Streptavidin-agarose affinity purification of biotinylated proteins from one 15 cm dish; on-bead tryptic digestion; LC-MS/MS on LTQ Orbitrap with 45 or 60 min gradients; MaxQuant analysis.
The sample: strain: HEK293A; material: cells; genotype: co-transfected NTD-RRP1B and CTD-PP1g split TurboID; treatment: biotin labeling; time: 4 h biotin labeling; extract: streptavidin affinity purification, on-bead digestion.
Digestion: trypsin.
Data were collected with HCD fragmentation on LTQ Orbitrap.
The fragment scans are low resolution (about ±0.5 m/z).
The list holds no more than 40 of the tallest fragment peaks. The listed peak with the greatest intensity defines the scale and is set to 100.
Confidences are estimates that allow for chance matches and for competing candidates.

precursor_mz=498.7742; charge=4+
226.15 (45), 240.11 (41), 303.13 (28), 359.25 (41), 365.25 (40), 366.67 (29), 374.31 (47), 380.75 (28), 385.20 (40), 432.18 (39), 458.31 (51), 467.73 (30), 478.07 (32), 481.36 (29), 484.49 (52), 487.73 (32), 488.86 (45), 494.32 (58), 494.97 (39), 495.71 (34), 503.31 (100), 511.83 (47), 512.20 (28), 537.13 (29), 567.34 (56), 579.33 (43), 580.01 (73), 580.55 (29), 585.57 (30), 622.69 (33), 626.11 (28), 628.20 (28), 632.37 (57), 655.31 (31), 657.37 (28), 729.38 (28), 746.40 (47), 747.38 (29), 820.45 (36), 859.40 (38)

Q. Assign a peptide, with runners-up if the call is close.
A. RAHQKELAAQLNEEAKR
How sure: 99%
Alternatives: none

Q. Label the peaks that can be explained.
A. 303.13 = y2, 374.31 = y3, 503.31 = y4, 632.37 = y5, 746.40 = y6, 859.40 = y7, 365.25 = b3, 467.73 = b8²⁺, 567.34 = b10²⁺, 729.38 = y6-NH3, 747.38 = y6+i

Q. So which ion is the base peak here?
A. The ion at m/z 503.31 is y4, corresponding to the last 4 residues (EAKR), charge 1+.

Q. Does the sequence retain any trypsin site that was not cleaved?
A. 3: after R1, K5 and K16.

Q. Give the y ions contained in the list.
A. y2, y3, y4, y5, y6 and y7.

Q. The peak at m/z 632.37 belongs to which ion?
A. Ion y5 is the peak at m/z 632.37: the last 5 residues (EEAKR), charge 1+.